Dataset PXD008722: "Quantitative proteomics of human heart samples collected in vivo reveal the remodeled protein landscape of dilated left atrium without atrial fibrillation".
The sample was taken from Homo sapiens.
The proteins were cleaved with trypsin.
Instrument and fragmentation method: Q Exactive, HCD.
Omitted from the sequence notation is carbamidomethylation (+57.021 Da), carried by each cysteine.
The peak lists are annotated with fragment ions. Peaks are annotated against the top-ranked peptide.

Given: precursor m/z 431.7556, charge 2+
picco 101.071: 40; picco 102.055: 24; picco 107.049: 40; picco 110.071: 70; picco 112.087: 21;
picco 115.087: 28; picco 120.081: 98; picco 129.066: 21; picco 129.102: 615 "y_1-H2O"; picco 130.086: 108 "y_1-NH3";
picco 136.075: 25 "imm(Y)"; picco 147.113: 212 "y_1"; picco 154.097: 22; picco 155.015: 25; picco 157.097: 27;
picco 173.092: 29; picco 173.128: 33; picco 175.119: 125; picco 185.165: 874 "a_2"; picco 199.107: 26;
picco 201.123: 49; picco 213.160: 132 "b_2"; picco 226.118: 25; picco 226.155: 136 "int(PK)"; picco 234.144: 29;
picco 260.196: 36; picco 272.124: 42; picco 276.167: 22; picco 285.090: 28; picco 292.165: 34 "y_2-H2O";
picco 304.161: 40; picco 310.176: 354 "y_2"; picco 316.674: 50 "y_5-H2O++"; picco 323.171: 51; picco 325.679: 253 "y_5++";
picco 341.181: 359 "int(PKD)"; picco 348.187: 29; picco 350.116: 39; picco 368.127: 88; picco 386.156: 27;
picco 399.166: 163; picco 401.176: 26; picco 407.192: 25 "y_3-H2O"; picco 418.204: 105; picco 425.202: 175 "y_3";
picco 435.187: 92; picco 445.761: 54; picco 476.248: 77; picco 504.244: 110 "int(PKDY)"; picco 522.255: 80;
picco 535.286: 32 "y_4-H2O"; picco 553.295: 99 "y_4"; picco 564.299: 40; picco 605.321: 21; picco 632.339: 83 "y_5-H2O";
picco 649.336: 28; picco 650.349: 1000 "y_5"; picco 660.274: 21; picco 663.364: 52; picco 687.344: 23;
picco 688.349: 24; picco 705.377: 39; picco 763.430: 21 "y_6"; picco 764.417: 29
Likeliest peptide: VIPKDYK (0.99)
Theoretical neutral mass: 861.4960 Da
Explained intensity: 70%
Bonds covered: 6 of 6
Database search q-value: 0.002
Order not shown by the fragments: none